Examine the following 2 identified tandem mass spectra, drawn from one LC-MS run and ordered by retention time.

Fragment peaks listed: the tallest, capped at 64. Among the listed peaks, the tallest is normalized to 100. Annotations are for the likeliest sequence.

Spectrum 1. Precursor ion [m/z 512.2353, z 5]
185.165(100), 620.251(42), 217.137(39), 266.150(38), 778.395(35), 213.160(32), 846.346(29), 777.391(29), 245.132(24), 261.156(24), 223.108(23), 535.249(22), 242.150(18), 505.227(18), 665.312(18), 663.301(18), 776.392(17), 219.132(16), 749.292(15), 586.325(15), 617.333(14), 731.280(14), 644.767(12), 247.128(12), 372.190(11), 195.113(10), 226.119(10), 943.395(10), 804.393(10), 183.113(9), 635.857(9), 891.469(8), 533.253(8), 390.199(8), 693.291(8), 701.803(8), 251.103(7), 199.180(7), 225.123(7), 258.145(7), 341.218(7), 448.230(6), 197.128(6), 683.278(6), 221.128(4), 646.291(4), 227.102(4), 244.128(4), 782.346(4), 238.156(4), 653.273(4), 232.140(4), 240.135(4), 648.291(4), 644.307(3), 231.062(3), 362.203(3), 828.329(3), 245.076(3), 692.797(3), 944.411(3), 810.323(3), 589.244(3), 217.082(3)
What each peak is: 261.156 is y2, 390.199 is y3, 505.227 is y4, 620.251 is y5, 749.292 is y6, 846.346 is y7, 943.395 is y8, 213.160 is b2, 341.218 is b3, 244.128 is y2-NH3, 372.190 is y3-H2O, 731.280 is y6-H2O, 828.329 is y7-H2O, 644.307 is b10-H2O++, 185.165 is a2
Best match: VIQWC[Carbamidomethyl]THHKDDPPPPEDDENK, probability 90%
Modified residues: carbamidomethylation on C5
Elemental formula: C110H161N31O38S
Calculated mass: 2556.1340 Da

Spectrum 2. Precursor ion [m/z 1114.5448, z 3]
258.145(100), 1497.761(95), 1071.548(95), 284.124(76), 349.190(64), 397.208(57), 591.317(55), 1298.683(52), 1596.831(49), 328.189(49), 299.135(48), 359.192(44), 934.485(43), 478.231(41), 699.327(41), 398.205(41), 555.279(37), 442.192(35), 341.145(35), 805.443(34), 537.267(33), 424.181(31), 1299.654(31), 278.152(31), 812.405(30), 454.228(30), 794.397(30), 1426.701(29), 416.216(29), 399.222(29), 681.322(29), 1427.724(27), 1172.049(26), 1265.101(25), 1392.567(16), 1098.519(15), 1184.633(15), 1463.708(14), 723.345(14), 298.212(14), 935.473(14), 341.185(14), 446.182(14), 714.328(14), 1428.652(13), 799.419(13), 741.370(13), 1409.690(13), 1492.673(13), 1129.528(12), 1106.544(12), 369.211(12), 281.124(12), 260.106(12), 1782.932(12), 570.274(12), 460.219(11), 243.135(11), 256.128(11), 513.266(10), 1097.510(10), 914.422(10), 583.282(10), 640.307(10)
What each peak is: 278.152 is y2, 349.190 is y3, 478.231 is y4, 591.317 is y5, 805.443 is y7, 934.485 is y8, 1071.548 is y9, 1184.633 is y10, 1298.683 is y11, 1497.761 is y13, 1596.831 is y14, 1782.932 is y16, 1106.544 is y20++, 1172.049 is y21++, 1265.101 is y22++, 258.145 is b3, 359.192 is b4, 416.216 is b5, 513.266 is b6, 699.327 is b8, 812.405 is b9, 1129.528 is b11, 460.219 is y4-H2O, 1409.690 is y12-NH3, 341.185 is b4-H2O, 398.205 is b5-H2O, 681.322 is b8-H2O, 794.397 is b9-H2O, 243.135 is EL internal, 256.128 is TGP internal, 260.106 is MQ internal, 284.124 is PGE internal, 341.145 is GPGE internal, 397.208 is PGEL internal, 446.182 is WMQ internal, 583.282 is PGELW internal, 714.328 is PGELWM internal
Best match: SAVTGPGELWMQADDSVVAQNIHETILEAMK as its M+1 isotope, probability 90%
Modified residues: none
Elemental formula: C144H230N38O49S2
Calculated mass: 3339.6115 Da

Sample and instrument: Sampled organism(s): Homo sapiens. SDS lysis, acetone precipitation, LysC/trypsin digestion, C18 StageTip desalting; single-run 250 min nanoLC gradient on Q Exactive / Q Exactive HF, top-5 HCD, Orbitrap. Proteolytic enzyme: trypsin. Fragmentation = HCD.